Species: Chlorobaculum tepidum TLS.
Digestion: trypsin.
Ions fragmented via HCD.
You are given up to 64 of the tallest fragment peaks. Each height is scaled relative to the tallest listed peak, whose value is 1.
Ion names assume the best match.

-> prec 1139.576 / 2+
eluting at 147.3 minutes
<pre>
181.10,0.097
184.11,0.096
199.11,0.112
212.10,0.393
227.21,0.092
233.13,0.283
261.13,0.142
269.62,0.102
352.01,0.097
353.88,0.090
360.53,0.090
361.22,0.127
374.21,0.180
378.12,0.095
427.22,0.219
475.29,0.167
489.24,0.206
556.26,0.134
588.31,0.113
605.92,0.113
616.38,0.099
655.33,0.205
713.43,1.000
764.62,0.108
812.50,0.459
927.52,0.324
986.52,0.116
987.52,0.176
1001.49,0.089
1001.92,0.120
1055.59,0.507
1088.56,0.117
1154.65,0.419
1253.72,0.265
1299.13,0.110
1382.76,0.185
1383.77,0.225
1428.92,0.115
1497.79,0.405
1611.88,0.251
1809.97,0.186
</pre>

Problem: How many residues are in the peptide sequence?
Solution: It contains 21 residues.

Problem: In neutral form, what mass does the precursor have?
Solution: With 1.00728 as the proton mass, (m/z − 1.00728) × 2 = 2277.137 Da.

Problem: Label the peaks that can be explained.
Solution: 713.43 -> y7, 1055.59 -> y10, 812.50 -> y8, 1154.65 -> y11, 1497.79 -> y14, 212.10 -> internal-PN, 927.52 -> y9, 1253.72 -> y12, 1383.77 -> y13 13C, 427.22 -> internal-PTLD, 655.33 -> internal-PTLDEV, 1382.76 -> y13, 556.26 -> internal-PTLDE, 361.22 -> y3, 199.11 -> internal-PT, 616.38 -> y6, 181.10 -> internal-PT-H2O, 184.11 -> internal-PN-CO

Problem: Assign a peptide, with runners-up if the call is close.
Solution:
* EEPNPTLDEVVQDVPGVVVSR (confidence 0.90)
Likely also present: M[Oxidation]ILDVETDGSITPDDAISLAGK/2 at m/z 1139.06, with 261.13 -> b2, 374.21 -> b3, 475.29 -> y5, 489.24 -> b4, 588.31 -> b5, 986.52 -> y10